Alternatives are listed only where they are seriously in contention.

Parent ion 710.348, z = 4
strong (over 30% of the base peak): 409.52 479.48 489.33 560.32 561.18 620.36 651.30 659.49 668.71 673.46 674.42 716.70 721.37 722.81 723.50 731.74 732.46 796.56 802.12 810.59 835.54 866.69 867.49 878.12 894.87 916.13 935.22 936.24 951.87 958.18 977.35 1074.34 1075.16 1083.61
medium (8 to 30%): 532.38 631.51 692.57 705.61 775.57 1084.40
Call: KDGQ[Deamidated]MLPGEDEPLHALVTANTMENVK - 35%; KDGQMLPGEDEPLHALVTAN[Deamidated]TMENVK - 30%; KDGQMLPGEDEPLHALVTANTMENVK with an M+1 precursor - 10%
Precursor neutral mass: 2837.363 Da
Peak annotations under the best match:
m/z 489.33: y4
m/z 620.36: y5
m/z 721.37: y6
m/z 835.54: y7
m/z 479.48: b9(2+)
m/z 810.59: b15(2+)
m/z 705.61: y13-H2O(2+)

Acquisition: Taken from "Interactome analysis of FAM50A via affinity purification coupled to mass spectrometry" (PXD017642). The sample was obtained from Homo sapiens. Recorded for this sample: strain: HEK-293T/17; material: cells, whole-cell extract; extract: streptavidin affinity purification, on-bead tryptic digest. Proteolysis was carried out with trypsin. These are HCD spectra acquired on Orbitrap Fusion. Low-resolution MS/MS; allow 0.5 m/z on fragment masses.